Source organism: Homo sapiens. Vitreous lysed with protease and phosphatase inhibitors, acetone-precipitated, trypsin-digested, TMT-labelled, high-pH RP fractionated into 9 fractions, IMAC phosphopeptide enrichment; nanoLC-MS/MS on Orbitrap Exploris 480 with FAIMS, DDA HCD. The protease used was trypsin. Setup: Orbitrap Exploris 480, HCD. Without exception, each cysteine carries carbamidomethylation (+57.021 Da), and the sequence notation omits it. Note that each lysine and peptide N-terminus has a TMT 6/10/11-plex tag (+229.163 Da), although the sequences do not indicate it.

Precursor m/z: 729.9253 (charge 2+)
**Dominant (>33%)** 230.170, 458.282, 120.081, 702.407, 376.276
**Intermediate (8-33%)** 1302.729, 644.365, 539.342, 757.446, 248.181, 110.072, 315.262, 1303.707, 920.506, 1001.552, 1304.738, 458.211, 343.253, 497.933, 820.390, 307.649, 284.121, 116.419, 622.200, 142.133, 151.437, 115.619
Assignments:
| m/z | ion |
|---|---|
| 376.276 | y1 +K |
| 539.342 | y2 +Y |
| 702.407 | y3 +Y |
| 1001.552 | y5 +WI |
| 343.253 | b1 +L |
| 458.282 | b2 +N[+0.9840] |
| 644.365 | b3 +W |
| 757.446 | b4 +I |
| 920.506 | b5 +Y |
| 315.262 | a1 |
| 230.170 | cleaved tag |
Suggested sequence: LN[+0.9840]WIYYK (prob. 99%)
Modified residues: deamidation on N2; Elemental formula: C67[13C]8H109N11[15N]2O16; Precursor mass error: +2.5 ppm; Matched intensity: 59%; Bond coverage: 6 of 6; Protein match: Retinoschisin (RS1, O15537); Residues: 161-167; Precursor neutral mass: 1457.836 Da; Order taken from the database: none